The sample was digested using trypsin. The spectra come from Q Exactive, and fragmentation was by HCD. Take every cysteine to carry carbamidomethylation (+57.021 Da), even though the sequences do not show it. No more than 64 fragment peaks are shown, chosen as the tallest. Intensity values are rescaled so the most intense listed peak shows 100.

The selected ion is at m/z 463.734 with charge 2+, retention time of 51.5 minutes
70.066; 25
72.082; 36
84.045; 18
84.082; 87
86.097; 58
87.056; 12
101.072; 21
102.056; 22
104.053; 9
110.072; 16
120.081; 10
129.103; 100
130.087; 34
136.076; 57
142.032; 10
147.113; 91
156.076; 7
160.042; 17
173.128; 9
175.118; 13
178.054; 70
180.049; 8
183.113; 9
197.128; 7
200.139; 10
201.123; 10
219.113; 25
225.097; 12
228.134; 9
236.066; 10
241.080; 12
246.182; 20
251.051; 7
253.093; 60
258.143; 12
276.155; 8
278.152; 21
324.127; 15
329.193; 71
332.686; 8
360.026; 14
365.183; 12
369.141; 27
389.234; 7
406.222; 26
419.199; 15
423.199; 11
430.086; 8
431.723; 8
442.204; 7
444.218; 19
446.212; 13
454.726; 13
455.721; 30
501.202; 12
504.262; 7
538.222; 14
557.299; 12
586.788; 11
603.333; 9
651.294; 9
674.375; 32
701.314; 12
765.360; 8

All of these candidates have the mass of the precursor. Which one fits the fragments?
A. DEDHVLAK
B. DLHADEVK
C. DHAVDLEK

C = DHAVDLEK. Matched b and y ions by option: 2 for A, 4 for B and 11 for C.

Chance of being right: 99%
Fragment annotation: 72.082 imm. V, 84.045 imm. E-H2O, 84.082 imm. K-NH3, 86.097 imm. L/I, 102.056 imm. E, 110.072 imm. H, 129.103 y1-H2O, 130.087 y1-NH3, 147.113 y1, 225.097 a2, 253.093 b2, 258.143 y2-H2O, 276.155 y2, 324.127 b3, 389.234 y3, 406.222 y7 2+, 423.199 b4, 454.726 precursor-H2O 2+, 504.262 y4, 538.222 b5, 603.333 y5, 674.375 y6